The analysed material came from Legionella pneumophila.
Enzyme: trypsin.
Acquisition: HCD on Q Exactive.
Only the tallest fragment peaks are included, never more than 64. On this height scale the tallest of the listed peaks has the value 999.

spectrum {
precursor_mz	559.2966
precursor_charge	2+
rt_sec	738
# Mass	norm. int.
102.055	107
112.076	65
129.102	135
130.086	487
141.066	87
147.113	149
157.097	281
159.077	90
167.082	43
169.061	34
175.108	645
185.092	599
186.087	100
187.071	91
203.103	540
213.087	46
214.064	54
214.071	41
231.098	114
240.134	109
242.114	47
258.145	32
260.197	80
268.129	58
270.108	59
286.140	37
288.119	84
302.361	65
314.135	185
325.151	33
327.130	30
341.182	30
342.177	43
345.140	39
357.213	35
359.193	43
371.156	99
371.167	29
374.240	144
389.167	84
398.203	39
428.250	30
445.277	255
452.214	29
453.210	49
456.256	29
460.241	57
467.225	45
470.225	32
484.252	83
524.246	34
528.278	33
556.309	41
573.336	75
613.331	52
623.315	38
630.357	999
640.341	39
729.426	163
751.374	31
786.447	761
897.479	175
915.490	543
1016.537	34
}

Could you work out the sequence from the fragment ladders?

The 2+ precursor at m/z 559.2966 corresponds to a neutral mass of 1116.579 Da.

y ladder (C-terminus first), start = water + proton (19.018):
y1 147.113: +128.095 = K
y2 260.197: +113.084 = L/I
y3 374.240: +114.043 = N
y4 445.277: +71.037 = A
y5 573.336: +128.059 = Q
y6 630.357: +57.021 = G
y7 729.426: +99.069 = V
y8 786.447: +57.021 = G
y9 915.490: +129.043 = E
y10 1016.537: +101.047 = T
From the last y ion to the intact peptide (MH+): 101.05 = T

Series: b; read from: N-terminus; start: a proton (1.007):
b2 203.103: +202.096 = perhaps A + M, or T + T (order unknown)
b(n) 389.167: +186.064 = perhaps W, or A + D, or E + G (order unknown)

Peptide: TTEGVGQANIK | calculated mass: 1116.578 Da. Caveat: nothing in these steps tells L from I.

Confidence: 99%
Labelled peaks:
E immonium	102.06
y1-H2O	129.10
y1-NH3	130.09
y1	147.11
int(GV)	157.10
int(EG-CO)	159.08
int(EG-H2O)	169.06
a2	175.11
b2-H2O	185.09
int(GQ)	186.09
int(EG)	187.07
b2	203.10
int(TE-H2O)	213.09
int(TE)	231.10
y2	260.20
int(EGV-H2O)	268.13
int(TEG-H2O)	270.11
int(EGV)	286.14
int(TEG)	288.12
b3-H2O	314.14
int(GVGQ)	342.18
y3-NH3	357.21
b4-H2O	371.16
int(GQAN)	371.17
y3	374.24
b4	389.17
y4-NH3	428.25
y4	445.28
b5-H2O	470.23
y5-NH3	556.31
y5	573.34
y6-NH3	613.33
y6	630.36
y7	729.43
y8	786.45
y9-H2O	897.48
y9	915.49
y10	1016.54